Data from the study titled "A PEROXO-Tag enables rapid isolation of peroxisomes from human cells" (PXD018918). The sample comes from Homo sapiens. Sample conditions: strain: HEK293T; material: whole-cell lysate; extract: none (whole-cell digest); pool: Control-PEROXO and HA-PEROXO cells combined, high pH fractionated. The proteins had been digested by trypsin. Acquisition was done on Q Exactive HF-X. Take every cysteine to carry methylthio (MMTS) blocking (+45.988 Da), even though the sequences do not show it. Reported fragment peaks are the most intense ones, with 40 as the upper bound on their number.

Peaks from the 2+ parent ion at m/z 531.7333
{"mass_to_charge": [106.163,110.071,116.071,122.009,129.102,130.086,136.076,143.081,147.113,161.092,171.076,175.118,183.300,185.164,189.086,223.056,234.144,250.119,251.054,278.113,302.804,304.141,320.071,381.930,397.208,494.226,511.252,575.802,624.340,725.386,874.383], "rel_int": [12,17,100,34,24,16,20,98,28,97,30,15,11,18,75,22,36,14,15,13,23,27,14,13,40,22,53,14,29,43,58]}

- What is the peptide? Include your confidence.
  STCTINYSK (confidence 99%)

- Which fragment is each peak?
  129.102 -> y_1-18 | 130.086 -> y_1-17 | 136.076 -> immonium Y | 147.113 -> y_1 | 161.092 -> a_2 | 171.076 -> b_2-18 | 189.086 -> b_2 | 223.056 -> int TC-28 | 234.144 -> y_2 | 250.119 -> int NY-28 | 251.054 -> int TC | 278.113 -> int NY | 320.071 -> b_3-18 | 397.208 -> y_3 | 494.226 -> y_4-17 | 511.252 -> y_4 | 624.340 -> y_5 | 725.386 -> y_6 | 874.383 -> y_7

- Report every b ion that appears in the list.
  b2.

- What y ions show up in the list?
  y1, y2, y3, y4, y5, y6 and y7.

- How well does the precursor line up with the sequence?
  Error -0.1 ppm vs. calculated m/z 531.7334.